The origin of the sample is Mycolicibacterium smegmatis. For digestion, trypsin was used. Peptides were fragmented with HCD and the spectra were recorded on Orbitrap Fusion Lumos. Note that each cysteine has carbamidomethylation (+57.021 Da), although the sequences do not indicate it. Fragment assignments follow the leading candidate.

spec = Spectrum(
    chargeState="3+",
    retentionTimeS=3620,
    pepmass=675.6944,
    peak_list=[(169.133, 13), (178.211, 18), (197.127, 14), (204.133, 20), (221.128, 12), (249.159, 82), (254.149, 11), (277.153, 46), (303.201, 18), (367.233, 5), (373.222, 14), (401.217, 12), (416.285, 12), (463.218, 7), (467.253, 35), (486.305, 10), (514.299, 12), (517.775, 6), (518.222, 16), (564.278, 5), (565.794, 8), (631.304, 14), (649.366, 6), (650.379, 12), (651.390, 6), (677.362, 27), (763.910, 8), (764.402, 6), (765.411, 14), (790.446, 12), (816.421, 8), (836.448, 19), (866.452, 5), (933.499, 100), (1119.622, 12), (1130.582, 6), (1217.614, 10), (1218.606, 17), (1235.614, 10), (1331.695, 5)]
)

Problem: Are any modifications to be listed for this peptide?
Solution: Modifications to report: none.

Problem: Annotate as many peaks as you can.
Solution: 204.133 (y(2) +GK), 303.201 (y(3) +V), 416.285 (y(4) +I), 650.379 (y(6) +YA), 765.411 (y(7) +D), 836.448 (y(8) +A), 933.499 (y(9) +P), 467.253 (y(9) 2+), 517.775 (y(10) 2+ +T), 1235.614 (y(12) +SN), 277.153 (b(2) +IY), 677.362 (b(6)), 790.446 (b(7) +I), 1130.582 (y(11)-H2O), 565.794 (y(11)-H2O 2+), 1217.614 (y(12)-H2O), 763.910 (y(15)-H2O 2+), 764.402 (y(15)-NH3 2+), 866.452 (y(17)-NH3 2+), 249.159 (a(2)), 649.366 (a(6)), 169.133 (internal PV-CO), 197.127 (internal PV), 254.149 (internal GPV), 367.233 (internal GPVI), 401.217 (internal FGPV), 463.218 (internal DYAI), 518.222 (internal PADYA), 631.304 (internal PADYAI)

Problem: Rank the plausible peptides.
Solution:
#1 IYFGPVISNTPADYAIVGK, probability 99%